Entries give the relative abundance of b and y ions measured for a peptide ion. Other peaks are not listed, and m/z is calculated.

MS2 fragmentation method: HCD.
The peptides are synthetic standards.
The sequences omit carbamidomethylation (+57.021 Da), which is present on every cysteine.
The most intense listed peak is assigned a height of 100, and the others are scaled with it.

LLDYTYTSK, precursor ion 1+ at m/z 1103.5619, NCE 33
147.113 18 y1
234.145 54 y2
335.193 95 y3
342.202 18 b3
498.256 100 y4
505.266 8 b4
606.313 37 b5
769.377 11 b6

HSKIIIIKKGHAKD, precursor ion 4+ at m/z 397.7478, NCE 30
134.045 16 y1
177.100 5 b3++
225.098 50 b2
233.642 16 b4++
235.622 9 y4++
262.140 20 y2
264.132 7 y5++
290.184 31 b5++
299.515 6 y8+++
328.180 15 y6++
333.177 20 y3
337.210 18 y9+++
346.726 10 b6++
353.193 44 b3
374.905 10 y10+++
392.227 63 y7++
419.271 6 b11+++
442.950 8 b12+++
448.769 100 y8++
466.277 46 b4
470.236 6 y4
484.308 10 y13+++
485.649 10 b13+++
505.311 96 y9++
527.257 34 y5
561.853 29 y10++
579.361 36 b5
618.395 7 y11++
655.352 57 y6
692.445 9 b6
783.447 48 y7
896.531 18 y8

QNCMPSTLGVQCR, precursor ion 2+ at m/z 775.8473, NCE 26
175.119 3 y1
243.109 10 b2
335.150 3 y2
403.139 18 b3
463.208 8 y3
509.261 10 y9++
534.180 8 b4
619.298 23 y5
732.382 10 y6
833.430 5 y7
920.462 6 y8
1017.515 100 y9
1148.555 11 y10
1308.586 9 y11

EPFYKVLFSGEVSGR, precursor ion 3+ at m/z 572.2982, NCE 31
175.119 7 y1
209.624 5 y4++
227.103 2 b2
232.140 10 y2
302.656 1 y6++
319.172 59 y3
346.172 4 y7++
418.241 74 y4
419.706 4 y8++
547.283 31 y5
589.830 11 y11++
604.305 86 y6
671.362 7 y12++
691.337 100 y7
742.377 3 b13++
744.896 14 y13++
764.398 2 b6
793.422 1 y14++
838.405 32 y8
951.489 9 y9
1050.558 6 y10

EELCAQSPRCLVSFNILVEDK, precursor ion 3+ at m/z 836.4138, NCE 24
147.113 4 y1
259.092 49 b2
262.140 9 y2
372.177 14 b3
391.182 12 y3
489.269 1 y8++
490.251 13 y4
532.207 6 b4
532.785 2 y9++
582.319 2 y10++
603.244 4 b5
603.335 17 y5
616.263 3 b10++
672.805 7 b11++
716.419 8 y6
722.340 6 b12++
731.303 5 b6
765.856 1 b13++
796.927 3 y13++
818.335 4 b7
830.462 17 y7
845.453 61 y14++
888.969 100 y15++
896.411 3 b15++
952.999 61 y16++
977.530 13 y8
988.517 100 y17++
1064.562 47 y9
1068.532 87 y18++
1125.074 53 y19++
1163.631 15 y10
1189.596 3 y20++

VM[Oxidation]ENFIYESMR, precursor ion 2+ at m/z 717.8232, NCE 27
175.119 18 y1
247.111 40 b2
376.154 10 b3
393.191 10 y3
522.234 15 y4
637.265 12 b5
668.289 19 y10++
685.297 64 y5
798.381 45 y6
945.450 26 y7
1042.455 10 b8
1059.493 39 y8
1188.535 100 y9
1335.571 6 y10

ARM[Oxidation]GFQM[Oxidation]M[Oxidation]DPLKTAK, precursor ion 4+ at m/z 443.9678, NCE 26
147.113 15 y1
188.094 5 b3++
216.605 9 b4++
218.150 9 y2
228.146 12 b2
290.139 23 b5++
319.198 20 y3
329.218 75 y6++
354.168 15 b6++
356.181 5 y9+++
375.181 11 b3
386.732 6 y7++
398.867 14 y10+++
427.686 8 b7++
432.202 75 b4
447.293 14 y4
447.890 5 y11+++
460.250 32 y8++
533.767 100 y9++
558.717 9 b9++
560.377 6 y5
567.942 5 y14+++
579.271 49 b5
597.797 49 y10++
657.429 32 y6
671.331 3 y11++
707.329 8 b6
772.456 6 y7
919.492 3 y8

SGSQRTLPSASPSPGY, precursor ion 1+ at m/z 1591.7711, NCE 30
336.155 14 y3
516.253 25 b5
520.240 21 y5
607.272 15 y6
617.300 31 b6
730.384 26 b7
862.394 100 y9
914.469 11 b9
975.478 11 y10
985.506 11 b10
1072.538 30 b11
1232.627 6 y12
1256.623 20 b13
1360.686 9 y13
1410.697 11 b15
1447.718 7 y14

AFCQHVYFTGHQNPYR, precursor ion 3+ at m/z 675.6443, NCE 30
175.119 26 y1
219.113 24 b2
338.182 2 y2
379.143 24 b3
407.701 38 y6++
435.235 48 y3
436.212 18 y7++
453.700 1 b7++
486.736 23 y8++
549.278 61 y4
560.270 19 y9++
606.269 2 b10++
641.802 44 y10++
674.798 13 b11++
677.337 100 y5
691.336 30 y11++
738.828 8 b12++
743.329 32 b6
759.865 53 y12++
795.849 9 b13++
814.395 25 y6
823.895 11 y13++
844.375 2 b14++
871.417 42 y7
903.910 47 y14++
906.393 20 b7
972.465 36 y8
977.444 2 y15++
1053.461 8 b8
1119.533 25 y9
1154.509 2 b9
1211.530 9 b10
1282.596 40 y10
1381.665 10 y11

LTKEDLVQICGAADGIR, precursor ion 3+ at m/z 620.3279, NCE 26
175.119 5 y1
215.139 5 b2
288.203 1 y2
343.234 1 b3
345.224 25 y3
350.697 2 b6++
400.232 6 b7++
410.193 35 y8++
460.251 12 y4
464.261 30 b8++
466.735 12 y9++
472.277 2 b4
520.803 7 b9++
530.764 7 y10++
531.289 28 y5
580.298 2 y11++
587.304 9 b5
600.818 1 b10++
602.326 17 y6
659.347 100 y7
700.388 28 b6
799.456 36 b7
819.378 99 y8
822.922 5 y15++
873.446 3 y16++
927.515 43 b8
932.462 42 y9
1040.599 11 b9
1060.520 7 y10